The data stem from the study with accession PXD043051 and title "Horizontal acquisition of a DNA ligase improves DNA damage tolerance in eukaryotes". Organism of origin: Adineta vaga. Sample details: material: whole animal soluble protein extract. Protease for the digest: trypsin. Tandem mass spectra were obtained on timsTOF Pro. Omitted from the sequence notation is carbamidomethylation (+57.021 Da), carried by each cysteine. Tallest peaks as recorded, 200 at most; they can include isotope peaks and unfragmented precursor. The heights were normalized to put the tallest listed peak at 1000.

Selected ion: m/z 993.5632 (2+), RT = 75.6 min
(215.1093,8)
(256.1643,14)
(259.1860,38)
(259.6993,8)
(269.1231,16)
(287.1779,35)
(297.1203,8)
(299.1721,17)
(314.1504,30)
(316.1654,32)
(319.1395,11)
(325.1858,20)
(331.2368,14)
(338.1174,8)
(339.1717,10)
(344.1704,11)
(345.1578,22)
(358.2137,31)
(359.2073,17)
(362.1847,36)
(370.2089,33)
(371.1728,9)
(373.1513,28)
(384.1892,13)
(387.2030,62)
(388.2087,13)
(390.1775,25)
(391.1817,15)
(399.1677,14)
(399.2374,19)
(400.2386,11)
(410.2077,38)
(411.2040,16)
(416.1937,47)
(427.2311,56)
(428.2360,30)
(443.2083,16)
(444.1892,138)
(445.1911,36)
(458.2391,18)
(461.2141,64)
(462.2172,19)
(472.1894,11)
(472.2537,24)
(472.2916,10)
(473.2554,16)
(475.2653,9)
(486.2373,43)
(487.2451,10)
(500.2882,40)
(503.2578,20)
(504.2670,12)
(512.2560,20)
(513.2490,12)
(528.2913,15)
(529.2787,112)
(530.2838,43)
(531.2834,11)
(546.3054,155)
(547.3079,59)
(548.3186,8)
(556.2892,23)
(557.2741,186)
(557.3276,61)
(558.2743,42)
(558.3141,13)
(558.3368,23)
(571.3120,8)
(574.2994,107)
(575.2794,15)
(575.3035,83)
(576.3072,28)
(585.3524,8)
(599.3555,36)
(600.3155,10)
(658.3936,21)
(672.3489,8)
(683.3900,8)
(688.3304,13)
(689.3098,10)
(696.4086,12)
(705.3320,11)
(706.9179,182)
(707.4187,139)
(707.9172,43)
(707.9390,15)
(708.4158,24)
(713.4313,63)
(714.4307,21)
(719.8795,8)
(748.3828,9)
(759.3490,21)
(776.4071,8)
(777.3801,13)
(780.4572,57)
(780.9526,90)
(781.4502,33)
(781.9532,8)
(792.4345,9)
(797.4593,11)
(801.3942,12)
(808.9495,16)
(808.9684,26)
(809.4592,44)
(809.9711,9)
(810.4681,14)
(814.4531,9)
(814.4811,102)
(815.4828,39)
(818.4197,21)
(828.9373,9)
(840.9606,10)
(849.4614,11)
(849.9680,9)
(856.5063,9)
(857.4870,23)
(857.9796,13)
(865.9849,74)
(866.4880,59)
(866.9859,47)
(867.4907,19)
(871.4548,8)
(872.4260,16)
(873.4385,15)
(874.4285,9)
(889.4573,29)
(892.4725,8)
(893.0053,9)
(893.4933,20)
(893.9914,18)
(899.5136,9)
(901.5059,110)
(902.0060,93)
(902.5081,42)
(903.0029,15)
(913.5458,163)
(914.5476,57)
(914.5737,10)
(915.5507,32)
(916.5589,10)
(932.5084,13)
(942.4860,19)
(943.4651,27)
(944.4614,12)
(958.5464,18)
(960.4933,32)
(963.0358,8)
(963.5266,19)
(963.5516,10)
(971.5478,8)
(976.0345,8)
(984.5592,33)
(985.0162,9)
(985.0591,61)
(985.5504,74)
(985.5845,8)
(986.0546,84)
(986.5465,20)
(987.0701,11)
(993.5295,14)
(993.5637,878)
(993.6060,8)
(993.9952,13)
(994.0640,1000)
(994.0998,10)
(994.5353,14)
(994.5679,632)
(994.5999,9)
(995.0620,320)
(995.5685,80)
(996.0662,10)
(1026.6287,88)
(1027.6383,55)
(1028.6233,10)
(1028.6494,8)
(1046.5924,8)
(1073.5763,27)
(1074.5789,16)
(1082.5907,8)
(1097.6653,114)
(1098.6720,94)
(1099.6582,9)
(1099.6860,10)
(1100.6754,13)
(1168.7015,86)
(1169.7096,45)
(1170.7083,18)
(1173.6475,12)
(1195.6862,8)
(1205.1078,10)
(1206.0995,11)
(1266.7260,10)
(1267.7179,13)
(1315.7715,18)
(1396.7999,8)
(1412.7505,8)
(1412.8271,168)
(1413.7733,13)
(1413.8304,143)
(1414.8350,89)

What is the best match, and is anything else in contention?
* AIANGFPFAAIVTRPEIAK	confident, 99%

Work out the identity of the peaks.
y3 +IAK = 331.2368, y5 +PE = 557.3276, y6 +R = 713.4313, y7 +T = 814.4811, y8 +V = 913.5458, y9 +I = 1026.6287, y10 +A = 1097.6653, y11 +A = 1168.7015, y12 +F = 1315.7715, y12²⁺ = 658.3936, y13 +P = 1412.8271, y13²⁺ = 706.9179, y14²⁺ +F = 780.4572, y15²⁺ +G = 808.9684, y16²⁺ +N = 865.9849, y17²⁺ +A = 901.5059, b3 +AIA = 256.1643, b4 +N = 370.2089, b5 +G = 427.2311, b6 +F = 574.2994, b8 +PF = 818.4197, b9 +A = 889.4573, b10 +A = 960.4933, b11 +I = 1073.5763, y6-NH3 = 696.4086, y7-NH3 = 797.4593, b5-NH3 = 410.2077, b6-H2O = 556.2892, b6-NH3 = 557.2741, b8-NH3 = 801.3942, b9-H2O = 871.4548, b9-NH3 = 872.4260, b10-H2O = 942.4860, b10-NH3 = 943.4651, b14-NH3 = 1412.7505, a5 = 399.2374, a6 = 546.3054, precursor-H2O²⁺ = 984.5592, precursor-NH3²⁺ = 985.0591, precursor²⁺ = 993.5637, int(IAN) = 299.1721, int(PFA) = 316.1654, int(NGF) = 319.1395, int(PFAA) = 387.2030, int(ANGF) = 390.1775, int(NGFP) = 416.1937, int(PFAAI) = 500.2882, int(PFAAIV) = 599.3555, int(PFAA) M+1 = 388.2087, int(ANGF) M+1 = 391.1817, a5 M+1 = 400.2386, b5 M+1 = 428.2360, a6 M+1 = 547.3079, b6-NH3 M+1 = 558.2743, b6 M+1 = 575.3035, b6 M+2 = 576.3072, y13²⁺ M+1 = 707.4187, y13²⁺ M+2 = 707.9172, y13²⁺ M+3 = 708.4158, y6 M+1 = 714.4307, y14²⁺ M+1 = 780.9526, y14²⁺ M+2 = 781.4502, y14²⁺ M+3 = 781.9532, y7 M+1 = 815.4828, y16²⁺ M+1 = 866.4880, y16²⁺ M+2 = 866.9859, y16²⁺ M+3 = 867.4907, y17²⁺ M+1 = 902.0060, y17²⁺ M+2 = 902.5081, y17²⁺ M+3 = 903.0029, y8 M+1 = 914.5476, y8 M+2 = 915.5507, y8 M+3 = 916.5589, b10-NH3 M+1 = 944.4614, precursor²⁺ M+1 = 994.0640, precursor²⁺ M+2 = 994.5679, precursor²⁺ M+3 = 995.0620, y9 M+1 = 1027.6383, y9 M+2 = 1028.6494, b11 M+1 = 1074.5789, y10 M+1 = 1098.6720, y11 M+1 = 1169.7096, y11 M+2 = 1170.7083, y13 M+1 = 1413.8304, y13 M+2 = 1414.8350

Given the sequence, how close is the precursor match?
The deviation from the calculated m/z of 993.5622 is +1.0 ppm.

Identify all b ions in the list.
b3, b4, b5, b6, b8, b9, b10 and b11.